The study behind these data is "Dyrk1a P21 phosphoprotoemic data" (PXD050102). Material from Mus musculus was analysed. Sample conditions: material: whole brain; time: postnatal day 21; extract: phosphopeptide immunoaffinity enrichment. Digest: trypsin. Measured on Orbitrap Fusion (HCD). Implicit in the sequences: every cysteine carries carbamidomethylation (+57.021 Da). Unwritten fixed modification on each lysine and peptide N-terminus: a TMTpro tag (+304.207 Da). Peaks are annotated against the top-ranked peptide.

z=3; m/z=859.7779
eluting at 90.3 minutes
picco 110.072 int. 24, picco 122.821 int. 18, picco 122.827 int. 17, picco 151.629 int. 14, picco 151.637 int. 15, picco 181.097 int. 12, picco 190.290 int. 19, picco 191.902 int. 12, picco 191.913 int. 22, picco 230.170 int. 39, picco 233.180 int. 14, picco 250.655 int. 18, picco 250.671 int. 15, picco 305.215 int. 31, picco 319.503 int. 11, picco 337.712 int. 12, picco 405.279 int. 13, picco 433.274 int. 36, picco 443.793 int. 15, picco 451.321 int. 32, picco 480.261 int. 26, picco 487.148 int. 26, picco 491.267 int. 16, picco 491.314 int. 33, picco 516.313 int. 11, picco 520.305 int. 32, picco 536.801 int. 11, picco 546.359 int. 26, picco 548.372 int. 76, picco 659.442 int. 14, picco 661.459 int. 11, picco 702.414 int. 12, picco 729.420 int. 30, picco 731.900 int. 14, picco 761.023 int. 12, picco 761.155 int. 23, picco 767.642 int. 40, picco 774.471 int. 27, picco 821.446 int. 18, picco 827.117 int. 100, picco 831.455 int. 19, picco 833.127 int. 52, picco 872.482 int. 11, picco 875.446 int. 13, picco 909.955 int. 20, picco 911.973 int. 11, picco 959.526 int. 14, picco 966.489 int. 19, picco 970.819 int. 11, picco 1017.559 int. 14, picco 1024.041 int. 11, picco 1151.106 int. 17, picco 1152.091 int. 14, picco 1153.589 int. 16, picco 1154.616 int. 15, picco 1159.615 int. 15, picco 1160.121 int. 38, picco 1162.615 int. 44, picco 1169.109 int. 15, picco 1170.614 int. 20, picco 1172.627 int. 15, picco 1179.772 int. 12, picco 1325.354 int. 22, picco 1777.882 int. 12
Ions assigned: intact tag = 305.215, a1 = 405.279, b1 = 433.274, y5-H3PO4^2 = 443.793, y1 = 451.321, b2 = 546.359, y2 = 548.372, b3 = 659.442, y3 = 661.459, y10-H3PO4^2 = 731.900, b4 = 774.471, precursor-H3PO4^3 = 827.117, b12^2 = 875.446, b13-H3PO4^2 = 909.955, b14-H3PO4^2 = 966.489, b6 = 1017.559, y15-H3PO4^2 = 1024.041
Candidate sequences:
  QLLDNEGFEQDRS[+79.9663]LPK	almost certain
Modifications: phosphorylation on S13
Molecular formula: C97[13C]14H180N25[15N]4O38P
Matched intensity: 34%
Protein match: TBC1 domain family member 9 (Tbc1d9, Q3UYK3)
Protein's organism: Mus musculus
Residues the ladder does not order: N5-E6, G7-R12